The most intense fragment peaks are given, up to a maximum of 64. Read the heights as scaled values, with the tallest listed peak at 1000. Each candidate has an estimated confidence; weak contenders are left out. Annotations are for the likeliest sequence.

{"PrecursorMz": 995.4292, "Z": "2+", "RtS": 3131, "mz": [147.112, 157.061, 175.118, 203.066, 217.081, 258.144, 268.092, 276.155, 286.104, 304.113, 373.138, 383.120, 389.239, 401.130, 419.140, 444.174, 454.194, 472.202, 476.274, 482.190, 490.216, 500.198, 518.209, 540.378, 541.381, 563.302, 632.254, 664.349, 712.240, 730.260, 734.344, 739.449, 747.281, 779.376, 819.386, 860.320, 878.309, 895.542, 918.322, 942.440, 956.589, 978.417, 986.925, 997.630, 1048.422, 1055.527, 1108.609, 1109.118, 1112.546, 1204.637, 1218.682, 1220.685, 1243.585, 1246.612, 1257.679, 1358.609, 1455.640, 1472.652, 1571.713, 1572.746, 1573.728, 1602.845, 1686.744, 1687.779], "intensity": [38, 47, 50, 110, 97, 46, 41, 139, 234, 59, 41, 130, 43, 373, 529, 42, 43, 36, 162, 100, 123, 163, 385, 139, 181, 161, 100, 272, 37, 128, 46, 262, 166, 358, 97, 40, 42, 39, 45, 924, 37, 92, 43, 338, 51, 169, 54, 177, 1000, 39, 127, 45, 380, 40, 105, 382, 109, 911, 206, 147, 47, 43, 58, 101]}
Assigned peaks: 147.112 [y_1], 276.155 [y_2], 389.239 [y_3], 476.274 [y_4], 563.302 [y_5], 664.349 [y_6], 779.376 [y_7], 942.440 [y_8], 1055.527 [y_9], 1112.546 [y_10], 1243.585 [y_11], 1358.609 [y_12], 1472.652 [y_13], 1571.713 [y_14], 1686.744 [y_15], 203.066 [b_2], 304.113 [b_3], 419.140 [b_4], 518.209 [b_5], 632.254 [b_6], 747.281 [b_7], 878.309 [b_8], 1048.422 [b_10], 258.144 [y_2-18], 1455.640 [y_13-17], 286.104 [b_3-18], 401.130 [b_4-18], 500.198 [b_5-18], 918.322 [b_9-17], 490.216 [a_5], 986.925 [parent-17(2+)], 217.081 [int. TD], 444.174 [int. DVND]
Call: N(+0.98)STDVNDMGIYDTSSIEK [secure]
Chemical formula: C81H128N20O36S | Mass error: -4.1 ppm | Matched intensity: 74% | Bond coverage: 16 of 17 | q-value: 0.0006 | Taxon: Synechocystis sp. | Precursor neutral mass: 1988.844 Da | Stretches of unproven order: N1-S2

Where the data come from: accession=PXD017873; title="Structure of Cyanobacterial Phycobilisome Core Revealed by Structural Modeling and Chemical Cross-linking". The biological source of the sample is Synechocystis sp. PCC 6803 substr. GT-S. Sample conditions: treatment: BS3 chemical cross-linking. Digestion enzyme: trypsin. The peptides were measured on Q Exactive HF.